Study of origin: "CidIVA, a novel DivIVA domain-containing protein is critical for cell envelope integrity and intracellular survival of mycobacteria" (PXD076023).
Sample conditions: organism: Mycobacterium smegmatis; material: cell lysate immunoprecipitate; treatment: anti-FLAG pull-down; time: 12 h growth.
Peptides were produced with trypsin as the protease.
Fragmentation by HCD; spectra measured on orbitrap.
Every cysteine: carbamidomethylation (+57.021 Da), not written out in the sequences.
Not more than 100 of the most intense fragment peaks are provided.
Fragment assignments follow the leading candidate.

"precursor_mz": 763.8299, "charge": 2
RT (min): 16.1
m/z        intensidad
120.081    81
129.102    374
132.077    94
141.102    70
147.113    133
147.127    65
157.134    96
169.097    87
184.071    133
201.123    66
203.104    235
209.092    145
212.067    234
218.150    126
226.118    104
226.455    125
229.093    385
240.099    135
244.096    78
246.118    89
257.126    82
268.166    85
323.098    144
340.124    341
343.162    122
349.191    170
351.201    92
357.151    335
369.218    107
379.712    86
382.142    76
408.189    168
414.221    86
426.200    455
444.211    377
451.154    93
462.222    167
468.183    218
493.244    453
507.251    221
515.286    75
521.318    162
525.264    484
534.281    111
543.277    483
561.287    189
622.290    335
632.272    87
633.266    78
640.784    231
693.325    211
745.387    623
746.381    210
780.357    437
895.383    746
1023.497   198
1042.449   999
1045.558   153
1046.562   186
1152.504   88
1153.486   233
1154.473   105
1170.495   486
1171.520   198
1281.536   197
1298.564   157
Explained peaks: y1 +K 147.113 | y2 +A 218.150 | y3 +M 349.191 | y5 +GS 493.244 | y6 +E 622.290 | y7 +A 693.325 | y8 +S 780.357 | y9 +D 895.383 | y10 +F 1042.449 | y11 +Q 1170.495 | y12 +Q 1298.564 | b2 +NN 229.093 | b3 +Q 357.151 | b5 +QF 632.272 | y1-H2O 129.102 | y2-NH3 201.123 | y11-H2O 1152.504 | y11-NH3 1153.486 | y12-NH3 1281.536 | y12-H2O^2 640.784 | b2-NH3 212.067 | b3-NH3 340.124 | b4-NH3 468.183 | internal QQ 257.126 | F immonium 120.081
Candidate: NNQQFDSAEGSMAK
Confidence: 0.99
Mods: none
Chemical formula: C61H95N19O25S
Calculated mass: 1525.6467 Da
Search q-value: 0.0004
Neutral mass: 1525.645 Da
Order not shown by the fragments: G10-S11